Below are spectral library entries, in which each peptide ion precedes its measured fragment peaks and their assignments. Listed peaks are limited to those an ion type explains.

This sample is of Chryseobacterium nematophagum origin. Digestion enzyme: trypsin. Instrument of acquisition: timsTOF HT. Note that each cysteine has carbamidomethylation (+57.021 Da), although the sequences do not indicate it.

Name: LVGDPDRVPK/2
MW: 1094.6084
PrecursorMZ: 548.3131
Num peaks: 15
343.23 2 y3+
385.21 3 b4+
499.34 6 y4+
614.36 2 y5+
693.40 8 y6-H2O+
694.38 4 y6-NH3+
711.42 100 y6+
753.38 8 b7+
824.46 7 a8+
826.44 10 y7+
852.46 11 b8+
865.46 4 y8-H2O+
883.46 97 y8+
982.53 20 y9+
1095.61 29 precursor+
Confidence: 99%

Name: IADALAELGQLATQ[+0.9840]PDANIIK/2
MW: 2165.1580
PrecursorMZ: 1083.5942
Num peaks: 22
456.28 8 a5+
484.28 6 b5+
487.33 9 y4+
555.31 20 b6+
656.37 10 y6-NH3+
666.35 9 b7-H2O+
684.35 44 b7+
770.44 100 y7+
779.44 9 b8-H2O+
797.44 33 b8+
854.47 17 b9+
899.48 25 y8+
964.51 6 b10-H2O+
982.52 15 b10+
1000.52 21 y9+
1071.57 51 y10+
1149.62 9 b12-NH3+
1166.64 12 b12+
1184.65 11 y11+
1312.70 13 y12+
1369.74 37 y13+
1378.72 10 b14-H2O+
Confidence: 99%

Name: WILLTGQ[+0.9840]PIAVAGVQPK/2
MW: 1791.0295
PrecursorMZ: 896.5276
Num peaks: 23
272.18 29 a2+
300.17 38 b2+
372.22 9 y3+
401.20 70 int. LTGQ[+0.9840]
413.26 33 b3+
526.34 19 b4+
528.31 11 y5+
599.35 20 y6+
609.37 12 b5-H2O+
627.39 35 b5+
633.86 8 y13++
666.39 11 b6-H2O+
746.94 24 y15++
769.46 15 y8+
813.45 40 b7+
887.52 12 precursor-H2O++
979.60 100 y10+
1108.64 10 y11+
1165.66 53 y12+
1266.71 61 y13+
1379.79 25 y14+
1492.88 15 y15+
1792.04 84 precursor+
Confidence: 99%